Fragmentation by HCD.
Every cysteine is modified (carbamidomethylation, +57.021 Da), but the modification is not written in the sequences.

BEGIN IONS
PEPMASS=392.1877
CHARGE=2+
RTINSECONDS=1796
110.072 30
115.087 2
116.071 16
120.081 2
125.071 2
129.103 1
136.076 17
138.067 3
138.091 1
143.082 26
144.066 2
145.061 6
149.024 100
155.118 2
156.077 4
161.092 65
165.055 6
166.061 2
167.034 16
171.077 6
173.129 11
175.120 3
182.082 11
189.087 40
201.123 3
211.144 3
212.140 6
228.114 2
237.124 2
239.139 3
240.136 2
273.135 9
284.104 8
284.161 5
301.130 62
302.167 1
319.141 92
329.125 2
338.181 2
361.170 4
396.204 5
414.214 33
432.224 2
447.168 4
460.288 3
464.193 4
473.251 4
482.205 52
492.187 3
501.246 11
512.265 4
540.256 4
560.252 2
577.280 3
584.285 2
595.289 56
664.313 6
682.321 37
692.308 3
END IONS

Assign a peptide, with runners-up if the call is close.
TSIYHY
Certainty: 0.99

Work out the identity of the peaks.
- 110.072: immonium H
- 136.076: immonium Y
- 161.092: a2
- 171.077: b2-H2O
- 173.129: int. SI-CO
- 182.082: y1
- 189.087: b2
- 201.123: int. SI
- 284.161: b3-H2O
- 301.130: y2-H2O
- 319.141: y2
- 414.214: int. IYH
- 464.193: y3-H2O
- 482.205: y3
- 501.246: int. SIYH
- 577.280: y4-H2O
- 584.285: b5-H2O
- 595.289: y4
- 664.313: y5-H2O
- 682.321: y5

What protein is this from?
Ankyrin repeat domain-containing protein 49 (ANKRD49, Q8WVL7), residues 219 to 224.

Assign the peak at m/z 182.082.
The signal at m/z 182.082 is annotated y1: the last residue (Y), charge 1+.

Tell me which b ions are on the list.
b2.

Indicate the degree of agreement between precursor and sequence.
Calculation gives m/z 392.1872, hence an error of +1.2 ppm.